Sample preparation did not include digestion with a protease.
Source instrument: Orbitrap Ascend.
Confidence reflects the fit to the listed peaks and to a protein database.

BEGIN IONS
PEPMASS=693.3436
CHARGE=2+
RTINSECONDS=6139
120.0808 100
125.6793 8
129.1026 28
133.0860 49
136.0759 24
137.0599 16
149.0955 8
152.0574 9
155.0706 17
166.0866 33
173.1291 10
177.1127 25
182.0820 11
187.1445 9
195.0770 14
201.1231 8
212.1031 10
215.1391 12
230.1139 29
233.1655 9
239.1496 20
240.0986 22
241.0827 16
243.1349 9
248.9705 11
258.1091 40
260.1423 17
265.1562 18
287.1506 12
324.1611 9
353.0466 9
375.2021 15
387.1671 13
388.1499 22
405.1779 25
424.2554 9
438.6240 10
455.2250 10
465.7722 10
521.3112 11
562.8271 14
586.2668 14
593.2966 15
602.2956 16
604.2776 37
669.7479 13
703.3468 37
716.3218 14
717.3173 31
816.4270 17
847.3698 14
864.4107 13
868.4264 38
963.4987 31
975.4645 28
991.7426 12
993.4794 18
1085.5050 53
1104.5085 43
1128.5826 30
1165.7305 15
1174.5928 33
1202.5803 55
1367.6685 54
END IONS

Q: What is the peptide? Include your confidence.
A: QEFLTDMKQVF, 99%

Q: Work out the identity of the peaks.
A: 120.0808 imm F; 1202.5803 b10-H2O; 1104.5085 b9-NH3; 258.1091 b2; 868.4264 y7; 166.0866 y1; 717.3173 b6-NH3; 963.4987 y8-H2O; 1128.5826 y9; 230.1139 a2; 975.4645 b8-H2O; 405.1779 b3; 388.1499 b3-NH3; 240.0986 b2-H2O; 993.4794 b8; 265.1562 y2; 260.1423 MK internal; 602.2956 b10-NH3(2+); 241.0827 b2-NH3; 375.2021 y3-H2O; 716.3218 b6-H2O; 847.3698 b7-H2O; 387.1671 b3-H2O; 215.1391 LT internal; 521.3112 y4; 187.1445 LT-CO internal

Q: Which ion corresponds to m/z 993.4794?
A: Ion b8 is the peak at m/z 993.4794: the first 8 residues (QEFLTDMK), charge 1+.

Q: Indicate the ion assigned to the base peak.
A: m/z: 120.0808 | Ion: imm F | Description: the immonium ion of phenylalanine

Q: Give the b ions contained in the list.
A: b2, b3 and b8.

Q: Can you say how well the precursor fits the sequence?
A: The calculated m/z is 693.3421, so the error is +2.1 ppm.